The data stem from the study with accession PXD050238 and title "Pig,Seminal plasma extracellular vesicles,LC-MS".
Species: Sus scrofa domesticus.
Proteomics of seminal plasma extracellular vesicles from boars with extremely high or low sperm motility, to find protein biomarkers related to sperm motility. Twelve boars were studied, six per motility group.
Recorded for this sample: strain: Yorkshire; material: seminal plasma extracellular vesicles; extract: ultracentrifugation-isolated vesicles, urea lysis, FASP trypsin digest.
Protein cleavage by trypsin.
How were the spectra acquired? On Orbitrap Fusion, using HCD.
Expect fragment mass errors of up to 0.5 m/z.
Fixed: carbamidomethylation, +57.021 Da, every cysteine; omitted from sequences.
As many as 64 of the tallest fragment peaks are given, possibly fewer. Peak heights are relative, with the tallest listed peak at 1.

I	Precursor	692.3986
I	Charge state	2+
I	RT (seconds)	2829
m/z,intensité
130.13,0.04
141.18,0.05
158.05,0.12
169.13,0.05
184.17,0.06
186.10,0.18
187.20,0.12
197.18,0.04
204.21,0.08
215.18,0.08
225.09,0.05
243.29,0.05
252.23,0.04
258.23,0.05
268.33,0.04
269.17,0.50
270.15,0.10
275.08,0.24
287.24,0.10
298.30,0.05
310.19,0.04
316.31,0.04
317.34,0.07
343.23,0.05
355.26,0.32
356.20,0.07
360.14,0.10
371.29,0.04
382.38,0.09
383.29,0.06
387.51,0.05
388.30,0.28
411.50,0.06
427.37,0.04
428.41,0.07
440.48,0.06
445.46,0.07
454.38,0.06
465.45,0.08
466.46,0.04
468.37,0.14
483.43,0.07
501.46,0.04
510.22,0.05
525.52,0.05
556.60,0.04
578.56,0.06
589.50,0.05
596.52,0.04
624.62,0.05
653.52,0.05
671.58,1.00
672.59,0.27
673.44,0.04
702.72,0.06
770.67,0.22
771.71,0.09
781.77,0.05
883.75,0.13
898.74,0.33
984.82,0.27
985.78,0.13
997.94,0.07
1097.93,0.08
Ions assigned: 158.05 is a2, 169.13 is b2-NH3, 186.10 is b2, 204.21 is y2, 269.17 is b3-H2O, 287.24 is b3, 317.34 is y3, 382.38 is b4-H2O, 427.37 is y4-H2O, 428.41 is y4-NH3, 445.46 is y4, 483.43 is b5-H2O, 501.46 is b5, 556.60 is y5-H2O, 596.52 is b6-H2O, 653.52 is y6-H2O, 671.58 is y6, 672.59 is y6 isotope, 770.67 is y7, 771.71 is y7 isotope, 883.75 is y8, 984.82 is y9, 985.78 is y9 isotope, 1097.93 is y10
Sequence: NATITLVPEQIGK
Conf.: very high, 99%
Could also be: none
Error: +4.1 ppm
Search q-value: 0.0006
Protein match: Target of myb1 like 1 membrane trafficking protein (TOM1L1, A0A4X1VD27)
Species: Sus scrofa
Precursor neutral mass: 1382.783 Da
Residues whose order the peaks leave open: N1-A2, P8-E9, G12-K13